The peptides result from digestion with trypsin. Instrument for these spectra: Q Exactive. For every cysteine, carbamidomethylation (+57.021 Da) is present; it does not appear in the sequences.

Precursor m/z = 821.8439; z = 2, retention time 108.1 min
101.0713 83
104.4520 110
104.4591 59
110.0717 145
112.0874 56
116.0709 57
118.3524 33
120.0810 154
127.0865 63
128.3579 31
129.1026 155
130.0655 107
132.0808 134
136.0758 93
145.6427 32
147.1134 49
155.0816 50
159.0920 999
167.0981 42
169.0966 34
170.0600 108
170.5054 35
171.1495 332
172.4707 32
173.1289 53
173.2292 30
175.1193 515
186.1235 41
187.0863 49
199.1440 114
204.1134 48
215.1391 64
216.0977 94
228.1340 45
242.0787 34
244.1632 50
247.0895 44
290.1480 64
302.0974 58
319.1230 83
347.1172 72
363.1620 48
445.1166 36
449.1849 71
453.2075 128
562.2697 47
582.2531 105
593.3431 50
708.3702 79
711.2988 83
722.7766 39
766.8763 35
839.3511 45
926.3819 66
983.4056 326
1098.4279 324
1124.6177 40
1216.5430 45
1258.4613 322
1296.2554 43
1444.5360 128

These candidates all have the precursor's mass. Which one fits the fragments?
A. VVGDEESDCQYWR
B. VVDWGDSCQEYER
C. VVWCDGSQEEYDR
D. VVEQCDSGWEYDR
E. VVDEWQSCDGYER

C; VVWCDGSQEEYDR. Matching b and y ions: 4 for A, 4 for B, 13 for C, 7 for D and 4 for E.

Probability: 0.99
Fragment assignments:
159.0920  Imm-W
175.1193  y1
171.1495  a2
983.4056  y8
1098.4279  y9
1258.4613  y10
453.2075  y3
1444.5360  y11
199.1440  b2
582.2531  y4
216.0977  int SQ
136.0758  Imm-Y
711.2988  y5
101.0713  Imm-Q
319.1230  int WC-CO
347.1172  int WC
926.3819  y7
290.1480  y2
112.0874  Imm-R-NH3
839.3511  y6
722.7766  y11^2